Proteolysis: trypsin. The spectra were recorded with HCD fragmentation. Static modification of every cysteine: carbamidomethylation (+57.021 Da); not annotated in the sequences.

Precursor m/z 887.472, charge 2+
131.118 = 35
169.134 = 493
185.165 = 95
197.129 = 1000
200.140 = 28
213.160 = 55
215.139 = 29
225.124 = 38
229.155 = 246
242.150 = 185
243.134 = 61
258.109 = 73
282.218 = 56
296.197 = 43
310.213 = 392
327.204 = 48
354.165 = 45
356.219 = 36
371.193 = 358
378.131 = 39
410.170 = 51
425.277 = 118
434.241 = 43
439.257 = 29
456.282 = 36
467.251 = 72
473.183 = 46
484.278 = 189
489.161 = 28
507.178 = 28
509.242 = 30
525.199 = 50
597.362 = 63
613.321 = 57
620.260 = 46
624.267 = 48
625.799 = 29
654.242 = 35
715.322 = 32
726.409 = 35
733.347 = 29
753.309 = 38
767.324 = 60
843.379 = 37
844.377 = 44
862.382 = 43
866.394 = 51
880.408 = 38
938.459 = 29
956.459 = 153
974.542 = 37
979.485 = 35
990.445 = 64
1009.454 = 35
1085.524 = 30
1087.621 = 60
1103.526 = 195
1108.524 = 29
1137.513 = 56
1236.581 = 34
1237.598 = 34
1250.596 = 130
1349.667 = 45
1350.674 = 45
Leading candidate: IQEILEDDFFVPVIP (very high)
Modified residues: none
Formula: C85H128N16O25
Matched intensity: 45%
Backbone bonds with an ion: 10 of 14
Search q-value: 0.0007
Precursor neutral mass: 1772.929 Da
Specificity: one end was not made by the enzyme
Fragment ions: 225.124 b2-NH3 | 229.155 y2 | 242.150 b2 | 296.197 internal-VPV | 310.213 y3-H2O | 354.165 b3-NH3 | 356.219 internal-EIL | 371.193 b3 | 378.131 internal-DDF | 410.170 internal-DFF | 425.277 y4 | 456.282 a4 | 467.251 b4-NH3 | 484.278 b4 | 509.242 internal-DFFV | 525.199 internal-DDFF | 597.362 b5 | 726.409 b6 | 956.459 b8 | 1085.524 b9-H2O | 1103.526 b9 | 1250.596 b10 | 1349.667 b11 | 1350.674 b11 isotope